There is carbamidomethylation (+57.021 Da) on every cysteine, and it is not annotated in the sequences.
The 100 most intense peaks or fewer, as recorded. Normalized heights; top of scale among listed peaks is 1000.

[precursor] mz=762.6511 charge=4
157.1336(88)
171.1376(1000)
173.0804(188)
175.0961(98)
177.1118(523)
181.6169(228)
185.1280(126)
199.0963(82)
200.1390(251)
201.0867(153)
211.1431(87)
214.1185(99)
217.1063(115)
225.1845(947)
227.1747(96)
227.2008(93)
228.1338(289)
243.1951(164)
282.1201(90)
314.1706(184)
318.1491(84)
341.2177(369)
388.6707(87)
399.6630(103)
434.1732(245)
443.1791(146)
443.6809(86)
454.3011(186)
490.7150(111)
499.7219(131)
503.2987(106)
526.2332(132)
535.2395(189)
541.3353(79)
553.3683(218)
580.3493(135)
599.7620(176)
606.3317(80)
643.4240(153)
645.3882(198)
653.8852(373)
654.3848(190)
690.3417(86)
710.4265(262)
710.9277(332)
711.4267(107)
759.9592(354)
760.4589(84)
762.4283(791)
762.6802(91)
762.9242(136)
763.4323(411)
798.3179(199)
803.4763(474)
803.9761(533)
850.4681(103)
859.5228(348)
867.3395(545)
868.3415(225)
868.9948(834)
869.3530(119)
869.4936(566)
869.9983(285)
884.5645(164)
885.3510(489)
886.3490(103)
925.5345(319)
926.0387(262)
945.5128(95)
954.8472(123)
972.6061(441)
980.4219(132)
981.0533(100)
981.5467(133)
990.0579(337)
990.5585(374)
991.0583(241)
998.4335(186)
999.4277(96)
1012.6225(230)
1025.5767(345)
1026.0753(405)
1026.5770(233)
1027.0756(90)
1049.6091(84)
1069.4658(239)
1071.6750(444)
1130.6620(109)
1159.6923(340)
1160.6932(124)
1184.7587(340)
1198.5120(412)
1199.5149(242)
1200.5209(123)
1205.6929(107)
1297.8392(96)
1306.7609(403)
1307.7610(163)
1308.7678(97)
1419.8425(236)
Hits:
1) SGHPTSCASIAEIMSVLFFQQLRLNLK, 0.99
Mods: only the fixed ones
Formula: C135H219N37O39S2
Theoretical neutral mass: 3046.5732 Da
Precursor error: +0.7 ppm
Intensity explained: 63%
Protein: transketolase (Tkt, Q9VHN7)
Residues: 34-60
Neutral mass: 3046.575 Da
Matched peaks: 157.1336 is IA-CO internal, 185.1280 is IA internal, 200.1390 is LN-CO internal, 201.0867 is AE internal, 228.1338 is LN internal, 282.1201 is b3, 314.1706 is IAE internal, 318.1491 is MSV internal, 341.2177 is LNL internal, 399.6630 is b8²⁺, 434.1732 is b9-H2O²⁺, 443.1791 is b9²⁺, 443.6809 is b9²⁺ isotope, 490.7150 is b10-H2O²⁺, 499.7219 is b10²⁺, 526.2332 is b11-H2O²⁺, 535.2395 is b11²⁺, 580.3493 is y9²⁺, 599.7620 is b12²⁺, 643.4240 is y5, 653.8852 is y10²⁺, 654.3848 is y10²⁺ isotope, 710.4265 is y11²⁺, 710.9277 is y11²⁺ isotope, 711.4267 is y11²⁺ 2nd isotope, 759.9592 is y12²⁺, 760.4589 is y12²⁺ isotope, 798.3179 is b8, 803.4763 is y13²⁺, 803.9761 is y13²⁺ isotope, 867.3395 is b9-H2O, 868.3415 is b9-H2O isotope, 868.9948 is y14²⁺, 869.4936 is y14²⁺ isotope, 869.9983 is y14²⁺ 2nd isotope, 884.5645 is y7, 885.3510 is b9, 886.3490 is b9 isotope, 925.5345 is y15²⁺, 926.0387 is y15²⁺ isotope, 980.4219 is b10-H2O, 981.0533 is y16-H2O²⁺, 981.5467 is y16-NH3²⁺, 990.0579 is y16²⁺, 990.5585 is y16²⁺ isotope, 991.0583 is y16²⁺ 2nd isotope, 998.4335 is b10, 1012.6225 is y8, 1025.5767 is y17²⁺, 1026.0753 is y17²⁺ isotope, 1026.5770 is y17²⁺ 2nd isotope, 1027.0756 is y17²⁺ 3rd isotope, 1069.4658 is b11, 1159.6923 is y9, 1160.6932 is y9 isotope, 1198.5120 is b12, 1199.5149 is b12 isotope, 1200.5209 is b12 2nd isotope, 1306.7609 is y10, 1307.7610 is y10 isotope, 1308.7678 is y10 2nd isotope, 1419.8425 is y11

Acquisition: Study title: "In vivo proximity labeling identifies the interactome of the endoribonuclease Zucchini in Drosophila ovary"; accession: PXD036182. organism=Drosophila melanogaster. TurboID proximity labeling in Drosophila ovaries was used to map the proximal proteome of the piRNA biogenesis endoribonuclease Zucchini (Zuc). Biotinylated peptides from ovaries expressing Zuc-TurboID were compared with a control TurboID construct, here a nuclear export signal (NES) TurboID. Recorded for this sample: material: ovary; genotype: transgenic Zucchini-TurboID; treatment: bait: Zucchini-TurboID; extract: streptavidin-enriched biotinylated peptides. The proteins were cleaved with trypsin. MS instrument: Orbitrap Eclipse | fragmentation: HCD.